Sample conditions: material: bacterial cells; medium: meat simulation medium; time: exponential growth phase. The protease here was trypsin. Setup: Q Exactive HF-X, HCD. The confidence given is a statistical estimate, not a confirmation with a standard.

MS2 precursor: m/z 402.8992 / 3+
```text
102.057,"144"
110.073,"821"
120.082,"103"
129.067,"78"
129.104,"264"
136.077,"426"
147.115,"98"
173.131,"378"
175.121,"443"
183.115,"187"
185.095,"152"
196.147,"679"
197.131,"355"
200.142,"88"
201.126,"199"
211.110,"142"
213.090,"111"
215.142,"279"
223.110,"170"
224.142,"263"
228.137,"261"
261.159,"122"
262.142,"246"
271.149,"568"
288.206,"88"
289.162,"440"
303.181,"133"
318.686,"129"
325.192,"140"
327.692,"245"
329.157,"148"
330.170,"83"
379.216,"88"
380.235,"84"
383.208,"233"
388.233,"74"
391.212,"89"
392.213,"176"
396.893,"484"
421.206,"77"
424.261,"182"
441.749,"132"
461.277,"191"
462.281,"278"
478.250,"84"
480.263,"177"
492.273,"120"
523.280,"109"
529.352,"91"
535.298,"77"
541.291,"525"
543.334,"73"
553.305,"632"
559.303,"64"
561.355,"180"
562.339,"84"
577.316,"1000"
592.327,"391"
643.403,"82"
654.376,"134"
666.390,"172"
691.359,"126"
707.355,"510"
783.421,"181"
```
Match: QLT[Dehydrated]VEIHTQR [favoured]
Neutral mass: 1205.676 Da
Fragment ions:
```text
102.057,"144" <imm(E)>
110.073,"821" <imm(H)>
120.082,"103" <unassigned>
129.067,"78" <unassigned>
129.104,"264" <unassigned>
136.077,"426" <unassigned>
147.115,"98" <unassigned>
173.131,"378" <unassigned>
175.121,"443" <y1>
183.115,"187" <int. T[Dehydrated]V>
185.095,"152" <unassigned>
196.147,"679" <unassigned>
197.131,"355" <int. LT[Dehydrated]>
200.142,"88" <unassigned>
201.126,"199" <unassigned>
211.110,"142" <unassigned>
213.090,"111" <unassigned>
215.142,"279" <unassigned>
223.110,"170" <unassigned>
224.142,"263" <b2-H2O>
228.137,"261" <unassigned>
261.159,"122" <unassigned>
262.142,"246" <y4-H2O(2+)>
271.149,"568" <y4(2+)>
288.206,"88" <unassigned>
289.162,"440" <unassigned>
303.181,"133" <y2>
318.686,"129" <y5-H2O(2+)>
325.192,"140" <b3>
327.692,"245" <y5(2+)>
329.157,"148" <unassigned>
330.170,"83" <unassigned>
379.216,"88" <unassigned>
380.235,"84" <unassigned>
383.208,"233" <y6-H2O(2+)>
388.233,"74" <unassigned>
391.212,"89" <unassigned>
392.213,"176" <y6(2+)>
396.893,"484" <precursor-H2O(3+)>
421.206,"77" <unassigned>
424.261,"182" <b4>
441.749,"132" <y7(2+)>
461.277,"191" <unassigned>
462.281,"278" <unassigned>
478.250,"84" <unassigned>
480.263,"177" <int. IHTQ>
492.273,"120" <unassigned>
523.280,"109" <y4-H2O>
529.352,"91" <unassigned>
535.298,"77" <b5-H2O>
541.291,"525" <y4>
543.334,"73" <unassigned>
553.305,"632" <b5>
559.303,"64" <unassigned>
561.355,"180" <unassigned>
562.339,"84" <unassigned>
577.316,"1000" <unassigned>
592.327,"391" <unassigned>
643.403,"82" <unassigned>
654.376,"134" <y5>
666.390,"172" <b6>
691.359,"126" <unassigned>
707.355,"510" <unassigned>
783.421,"181" <y6>
```